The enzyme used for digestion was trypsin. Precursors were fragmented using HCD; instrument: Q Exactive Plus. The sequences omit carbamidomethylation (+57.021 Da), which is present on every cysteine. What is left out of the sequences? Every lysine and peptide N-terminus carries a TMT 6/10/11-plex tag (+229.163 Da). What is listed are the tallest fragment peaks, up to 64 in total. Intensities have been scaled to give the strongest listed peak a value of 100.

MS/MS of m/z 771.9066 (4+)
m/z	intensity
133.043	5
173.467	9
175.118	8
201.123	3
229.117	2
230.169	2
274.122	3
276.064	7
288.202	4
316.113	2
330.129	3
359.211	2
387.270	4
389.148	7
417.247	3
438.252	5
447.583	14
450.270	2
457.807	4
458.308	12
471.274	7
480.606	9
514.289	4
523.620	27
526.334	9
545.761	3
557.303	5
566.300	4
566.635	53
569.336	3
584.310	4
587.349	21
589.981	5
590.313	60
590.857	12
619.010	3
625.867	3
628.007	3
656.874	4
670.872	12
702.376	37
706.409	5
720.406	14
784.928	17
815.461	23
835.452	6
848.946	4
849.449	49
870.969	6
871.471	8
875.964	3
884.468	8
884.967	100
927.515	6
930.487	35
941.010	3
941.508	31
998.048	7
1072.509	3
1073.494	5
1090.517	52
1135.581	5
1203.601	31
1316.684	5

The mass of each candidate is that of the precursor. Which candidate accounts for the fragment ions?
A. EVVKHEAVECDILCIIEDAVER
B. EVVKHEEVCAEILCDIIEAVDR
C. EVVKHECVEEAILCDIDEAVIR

Chosen: C (EVVKHECVEEAILCDIDEAVIR).

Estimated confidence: almost certain
Fragment assignments:
C(cam) immonium 133.043
y1 175.118
internal VE-CO 201.123
internal VE 229.117
cleaved tag 230.169
internal LC 274.122
internal CD 276.064
y2 288.202
internal DEA 316.113
internal EEA 330.129
b1 359.211
y3 387.270
internal ECV 389.148
b7(3+) 447.583
b4(2+) 457.807
y4 458.308
b8(3+) 480.606
b9(3+) 523.620
b5(2+) 526.334
y9(2+) 545.761
b10(3+) 566.635
y5-H2O 569.336
y5 587.349
b11(3+) 590.313
b6(2+) 590.857
b12(3+) 628.007
b7(2+) 670.872
y6 702.376
b8(2+) 720.406
b9(2+) 784.928
y7 815.461
b10(2+) 849.449
b11-H2O(2+) 875.964
b11(2+) 884.967
y8 930.487
b12(2+) 941.508
b13(2+) 998.048
y9-H2O 1072.509
y9-NH3 1073.494
y9 1090.517
b15(2+) 1135.581
y10 1203.601
y11 1316.684